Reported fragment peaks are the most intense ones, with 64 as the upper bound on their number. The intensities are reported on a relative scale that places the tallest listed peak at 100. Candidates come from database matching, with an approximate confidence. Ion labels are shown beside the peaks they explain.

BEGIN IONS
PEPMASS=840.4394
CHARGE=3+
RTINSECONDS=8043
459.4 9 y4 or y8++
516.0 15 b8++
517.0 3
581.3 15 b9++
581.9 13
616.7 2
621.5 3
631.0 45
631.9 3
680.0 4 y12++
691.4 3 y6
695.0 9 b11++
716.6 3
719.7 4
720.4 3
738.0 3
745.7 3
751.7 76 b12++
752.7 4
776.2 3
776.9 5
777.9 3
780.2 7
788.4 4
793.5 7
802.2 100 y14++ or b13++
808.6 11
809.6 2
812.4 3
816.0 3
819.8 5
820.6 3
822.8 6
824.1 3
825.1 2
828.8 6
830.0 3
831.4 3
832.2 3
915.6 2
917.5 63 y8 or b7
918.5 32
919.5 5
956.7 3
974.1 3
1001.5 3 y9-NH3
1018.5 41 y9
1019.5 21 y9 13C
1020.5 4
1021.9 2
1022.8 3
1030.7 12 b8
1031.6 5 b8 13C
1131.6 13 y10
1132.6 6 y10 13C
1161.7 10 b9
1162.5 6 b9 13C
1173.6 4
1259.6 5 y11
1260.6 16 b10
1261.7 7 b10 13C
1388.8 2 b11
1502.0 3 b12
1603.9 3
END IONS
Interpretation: [+229.1629]-SSIVEDGLMVQITPETMNGLR, near certain, 99%
PTMs: a TMT 6/10/11-plex tag on the N-terminus; Molecular formula: C104[13C]4H184N27[15N]O36S2; Calculated mass: 2518.2974 Da; Error: -0.4 ppm; Bond coverage: 6 of 20; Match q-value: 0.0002; From protein: Zinc finger FYVE domain-containing protein 16 (ZFYVE16, Q7Z3T8); Protein positions: 1337-1357; Precursor neutral mass: 2518.296 Da; Residues whose order the peaks leave open: S1-L8, T13-E15, T16-R21

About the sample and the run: Organism of origin: Homo sapiens. Proteins were subjected to digestion with trypsin. For these measurements the instrument was Orbitrap Fusion Lumos and fragmentation was done by CID. Low-resolution MS/MS; allow 0.5 m/z on fragment masses.